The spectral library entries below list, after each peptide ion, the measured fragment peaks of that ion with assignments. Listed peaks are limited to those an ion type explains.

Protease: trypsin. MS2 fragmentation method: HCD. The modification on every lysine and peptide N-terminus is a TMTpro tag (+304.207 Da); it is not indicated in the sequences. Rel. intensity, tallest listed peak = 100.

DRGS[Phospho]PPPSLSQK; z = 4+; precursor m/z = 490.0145
800.360 ... 3 b4
702.384 ... 64 b4-H3PO4
680.831 ... 14 b10-H2O 2+
666.409 ... 22 y3
649.383 ... 6 y3-NH3
648.398 ... 5 y3-H2O
646.321 ... 5 b9 2+
640.848 ... 5 b10-H3PO4 2+
637.315 ... 23 b9-H2O 2+
597.332 ... 9 b9-H3PO4 2+
589.779 ... 25 b8 2+
580.774 ... 89 b8-H2O 2+
579.378 ... 26 y2
579.315 ... 2 internal-PPPSLS
562.351 ... 32 y2-NH3
561.367 ... 3 y2-H2O
540.790 ... 22 b8-H3PO4 2+
497.736 ... 16 b6 2+
497.274 ... 4 b7-H3PO4 2+
492.281 ... 3 internal-PPPSL
451.319 ... 100 y1
449.210 ... 3 b5 2+
448.748 ... 14 b6-H3PO4 2+
420.240 ... 2 b1
400.684 ... 7 b4 2+
400.222 ... 25 b5-H3PO4 2+
395.228 ... 2 internal-PPSL
392.247 ... 5 a1
379.197 ... 6 internal-PPPS
351.695 ... 21 b4-H3PO4 2+
333.708 ... 3 y3 2+
325.195 ... 7 y3-NH3 2+
317.185 ... 2 b3 2+
305.214 ... 9 cleaved tag
290.192 ... 3 y2 2+
282.144 ... 2 internal-PPS
281.679 ... 14 y2-NH3 2+
264.134 ... 4 internal-PPS-H2O
226.163 ... 4 y1 2+
216.097 ... 8 internal-SQ
195.112 ... 2 internal-PP
101.071 ... 6 imm(Q)
Confidence in the match: 98%